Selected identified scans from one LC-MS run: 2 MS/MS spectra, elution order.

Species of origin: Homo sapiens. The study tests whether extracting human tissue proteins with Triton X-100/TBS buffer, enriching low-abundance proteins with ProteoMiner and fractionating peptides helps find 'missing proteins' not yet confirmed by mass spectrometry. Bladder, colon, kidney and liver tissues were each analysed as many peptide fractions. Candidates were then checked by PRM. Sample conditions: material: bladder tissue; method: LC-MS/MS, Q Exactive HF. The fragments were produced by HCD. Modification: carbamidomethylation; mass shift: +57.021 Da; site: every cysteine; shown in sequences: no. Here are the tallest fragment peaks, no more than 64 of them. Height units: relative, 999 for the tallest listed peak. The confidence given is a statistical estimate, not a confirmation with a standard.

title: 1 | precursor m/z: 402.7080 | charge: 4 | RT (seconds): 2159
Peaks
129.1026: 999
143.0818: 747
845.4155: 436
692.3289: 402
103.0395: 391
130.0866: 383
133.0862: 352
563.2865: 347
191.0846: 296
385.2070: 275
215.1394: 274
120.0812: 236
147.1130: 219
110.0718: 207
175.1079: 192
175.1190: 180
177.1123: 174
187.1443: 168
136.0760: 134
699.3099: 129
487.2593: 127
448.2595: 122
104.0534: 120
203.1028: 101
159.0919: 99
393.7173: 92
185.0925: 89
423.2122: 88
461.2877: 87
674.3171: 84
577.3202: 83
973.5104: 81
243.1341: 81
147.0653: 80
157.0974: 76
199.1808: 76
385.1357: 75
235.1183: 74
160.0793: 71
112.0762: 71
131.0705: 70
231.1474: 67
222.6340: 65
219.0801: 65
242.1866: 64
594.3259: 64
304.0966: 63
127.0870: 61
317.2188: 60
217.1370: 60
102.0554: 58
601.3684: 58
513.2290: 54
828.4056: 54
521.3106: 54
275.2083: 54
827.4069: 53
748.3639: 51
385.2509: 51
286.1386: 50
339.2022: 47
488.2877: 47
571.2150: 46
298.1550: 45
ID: SMTTTIKPGDDWKK
Conf.: confident
Error: +0.2 ppm | Protein's organism: Homo sapiens | Measured neutral mass: 1606.803 Da | Stretches of unproven order: S1-M2, T5-I6, G9-D11
Assigned peaks: {"104.0534": "imm(M)", "129.1026": "y1-18", "130.0866": "y1-17", "147.1130": "y1", "159.0919": "imm(W)", "191.0846": "a2", "219.0801": "b2", "222.6340": "y3-17^2", "231.1474": "y3^2", "275.2083": "y2", "385.1357": "int PGDD", "423.2122": "y7^2", "461.2877": "y3", "487.2593": "y8^2", "571.2150": "int PGDDW", "594.3259": "y10^2", "674.3171": "y5-17", "699.3099": "int PGDDWK", "748.3639": "y6", "827.4069": "y7-18", "828.4056": "y7-18 iso1", "845.4155": "y7", "973.5104": "y8"}

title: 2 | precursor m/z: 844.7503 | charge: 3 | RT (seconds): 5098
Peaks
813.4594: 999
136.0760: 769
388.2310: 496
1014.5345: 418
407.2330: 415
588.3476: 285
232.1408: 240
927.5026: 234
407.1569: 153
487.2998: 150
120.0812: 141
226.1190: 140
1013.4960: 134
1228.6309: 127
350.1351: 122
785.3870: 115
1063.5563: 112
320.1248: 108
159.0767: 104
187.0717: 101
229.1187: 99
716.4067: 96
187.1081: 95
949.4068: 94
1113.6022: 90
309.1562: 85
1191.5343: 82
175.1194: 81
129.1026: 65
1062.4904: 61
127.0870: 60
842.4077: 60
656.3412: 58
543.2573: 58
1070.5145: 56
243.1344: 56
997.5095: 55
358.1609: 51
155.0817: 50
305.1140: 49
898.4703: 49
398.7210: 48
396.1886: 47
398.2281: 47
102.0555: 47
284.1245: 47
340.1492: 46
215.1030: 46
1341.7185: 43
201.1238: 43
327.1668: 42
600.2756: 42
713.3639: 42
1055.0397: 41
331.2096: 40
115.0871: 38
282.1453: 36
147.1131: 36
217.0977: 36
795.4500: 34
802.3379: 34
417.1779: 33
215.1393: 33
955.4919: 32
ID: DAYGPPSNFLEIDVSNPQTVGVGR
Conf.: confident
Error: -0.1 ppm | Protein's organism: Homo sapiens | Measured neutral mass: 2531.229 Da | Stretches of unproven order: D1-A2, P5-N8
Assigned peaks: {"102.0555": "imm(E)", "120.0812": "imm(F)", "127.0870": "int GP-28", "136.0760": "imm(Y)", "155.0817": "int GP", "159.0767": "a2", "175.1194": "y1", "187.0717": "b2", "187.1081": "int VS", "201.1238": "int TV", "215.1030": "int DV", "215.1393": "int LE-28", "226.1190": "int PQ", "229.1187": "int ID", "232.1408": "y2", "243.1344": "int LE", "282.1453": "int PPS", "309.1562": "int PQT-18", "327.1668": "int PQT", "331.2096": "y3", "340.1492": "int EID-18", "350.1351": "b3", "358.1609": "int EID", "388.2310": "y4", "396.1886": "int PPSN", "398.2281": "y8-18^2", "398.7210": "y8-17^2", "407.1569": "b4", "407.2330": "y8^2", "487.2998": "y5", "543.2573": "int PPSNF", "588.3476": "y6", "656.3412": "int PPSNFL", "716.4067": "y7", "795.4500": "y8-18", "802.3379": "b8", "813.4594": "y8", "927.5026": "y9", "949.4068": "b9", "997.5095": "y10-17", "1014.5345": "y10", "1055.0397": "y20-17^2", "1062.4904": "b10", "1063.5563": "y20^2", "1113.6022": "y11", "1191.5343": "b11", "1228.6309": "y12", "1341.7185": "y13"}